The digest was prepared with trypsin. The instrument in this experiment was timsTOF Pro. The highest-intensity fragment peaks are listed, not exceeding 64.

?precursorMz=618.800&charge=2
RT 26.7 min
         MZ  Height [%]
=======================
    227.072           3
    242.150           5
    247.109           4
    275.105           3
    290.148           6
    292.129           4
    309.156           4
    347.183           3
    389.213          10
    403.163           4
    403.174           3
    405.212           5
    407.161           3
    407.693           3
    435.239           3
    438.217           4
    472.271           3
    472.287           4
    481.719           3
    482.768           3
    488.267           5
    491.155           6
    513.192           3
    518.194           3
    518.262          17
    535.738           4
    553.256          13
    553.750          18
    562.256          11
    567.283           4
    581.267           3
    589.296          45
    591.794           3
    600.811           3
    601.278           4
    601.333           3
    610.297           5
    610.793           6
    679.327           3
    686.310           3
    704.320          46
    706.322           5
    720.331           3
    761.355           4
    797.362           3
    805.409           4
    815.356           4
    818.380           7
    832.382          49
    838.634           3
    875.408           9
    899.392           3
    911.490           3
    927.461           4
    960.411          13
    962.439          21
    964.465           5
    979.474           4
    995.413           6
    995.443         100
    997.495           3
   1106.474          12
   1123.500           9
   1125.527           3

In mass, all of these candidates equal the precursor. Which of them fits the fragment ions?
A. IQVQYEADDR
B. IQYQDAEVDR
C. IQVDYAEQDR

B, i.e. IQYQDAEVDR. Matched b and y ions stand at 5 for A, 11 for B and 5 for C.

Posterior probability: 99%
Peak annotations: b2+ = 242.15, y2+ = 290.15, int. QY = 292.13, y3+ = 389.21, b3+ = 405.21, y7-H2O++ = 407.69, y4+ = 518.26, y9-H2O++ = 553.26, y9-NH3++ = 553.75, y9++ = 562.26, y5+ = 589.30, y6-H2O+ = 686.31, y6+ = 704.32, y7-NH3+ = 815.36, y7+ = 832.38, y8+ = 995.44, y9-NH3+ = 1106.47, y9+ = 1123.50